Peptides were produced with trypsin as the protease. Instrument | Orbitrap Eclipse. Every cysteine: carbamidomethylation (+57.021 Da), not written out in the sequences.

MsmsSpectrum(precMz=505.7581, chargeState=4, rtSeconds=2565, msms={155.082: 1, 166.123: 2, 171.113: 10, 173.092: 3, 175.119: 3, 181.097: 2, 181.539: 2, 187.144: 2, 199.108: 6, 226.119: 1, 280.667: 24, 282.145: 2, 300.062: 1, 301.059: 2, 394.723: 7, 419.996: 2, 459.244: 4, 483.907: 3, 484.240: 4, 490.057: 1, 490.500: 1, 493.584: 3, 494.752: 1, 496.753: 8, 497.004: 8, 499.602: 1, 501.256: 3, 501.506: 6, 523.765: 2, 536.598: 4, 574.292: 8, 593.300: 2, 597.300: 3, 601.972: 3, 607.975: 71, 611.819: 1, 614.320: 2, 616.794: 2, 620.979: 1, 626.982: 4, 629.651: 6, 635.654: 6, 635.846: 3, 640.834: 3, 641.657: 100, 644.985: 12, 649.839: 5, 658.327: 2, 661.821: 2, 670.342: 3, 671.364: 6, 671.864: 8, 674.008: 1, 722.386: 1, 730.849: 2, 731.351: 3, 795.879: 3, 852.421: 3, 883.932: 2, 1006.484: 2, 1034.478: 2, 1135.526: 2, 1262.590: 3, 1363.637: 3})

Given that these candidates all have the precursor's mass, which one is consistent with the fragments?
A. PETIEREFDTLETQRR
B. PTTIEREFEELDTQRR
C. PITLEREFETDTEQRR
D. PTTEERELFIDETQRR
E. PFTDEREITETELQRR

B fits best. b and y ions matched: 4 for A, 15 for B, 3 for C, 8 for D and 2 for E.

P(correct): 0.99
Identified fragments:
171.113 → a2+
175.119 → y1+
181.097 → b2-H2O+
199.108 → b2+
280.667 → y4++
282.145 → b3-H2O+
394.723 → y6++
459.244 → y7++
493.584 → y11+++
501.256 → parent-H2O++++
501.506 → parent-NH3++++
523.765 → y8++
536.598 → y12+++
574.292 → y13+++
597.300 → y9++
607.975 → y14+++
616.794 → b10++
641.657 → y15+++
658.327 → y5-NH3+
661.821 → y10++
674.008 → parent+++
730.849 → b12++
731.351 → y11-NH3++
795.879 → y12-NH3++
852.421 → y13-NH3++